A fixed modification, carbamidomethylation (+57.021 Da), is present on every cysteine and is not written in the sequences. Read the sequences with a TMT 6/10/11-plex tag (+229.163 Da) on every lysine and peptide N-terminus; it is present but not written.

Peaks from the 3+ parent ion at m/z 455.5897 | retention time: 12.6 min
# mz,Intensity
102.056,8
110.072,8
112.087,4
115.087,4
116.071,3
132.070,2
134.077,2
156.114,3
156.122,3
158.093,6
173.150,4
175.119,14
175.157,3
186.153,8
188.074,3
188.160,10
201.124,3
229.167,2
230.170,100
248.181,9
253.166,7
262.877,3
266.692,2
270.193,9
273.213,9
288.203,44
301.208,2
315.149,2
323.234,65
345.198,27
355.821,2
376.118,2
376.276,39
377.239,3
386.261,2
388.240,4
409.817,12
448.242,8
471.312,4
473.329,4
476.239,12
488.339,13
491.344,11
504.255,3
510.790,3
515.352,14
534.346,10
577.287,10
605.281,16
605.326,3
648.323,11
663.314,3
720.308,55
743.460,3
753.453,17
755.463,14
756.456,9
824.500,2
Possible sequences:
1. DMEDLRK [confident]
Monoisotopic mass: 1363.7535 Da | Explained intensity: 56% | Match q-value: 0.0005 | Protein: Apolipoprotein A-Ib (apoa1b, A0A0R4IKF0) | Position in protein: 105-111 | Species: Danio rerio | Measured neutral mass: 1363.747 Da | Residues the ladder does not order: none
Annotated peaks: 230.170: whole tag, 323.234: y3++, 720.308: b4, 376.276: y1, 345.198: b1, 605.281: b3, 515.352: y2-NH3, 476.239: b2, 577.287: a3, 102.056: Imm-E, 448.242: a2, 112.087: Imm-R-NH3, 743.460: y4-NH3, 510.790: y6++, 376.118: internal MED, 266.692: y2++

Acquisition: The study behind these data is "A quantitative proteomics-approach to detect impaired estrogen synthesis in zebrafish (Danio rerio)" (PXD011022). Taxon: Danio rerio. Conditions of this sample: material: testis; time: 21 days exposure. The proteins were cleaved with trypsin. Instrument of acquisition: Q Exactive.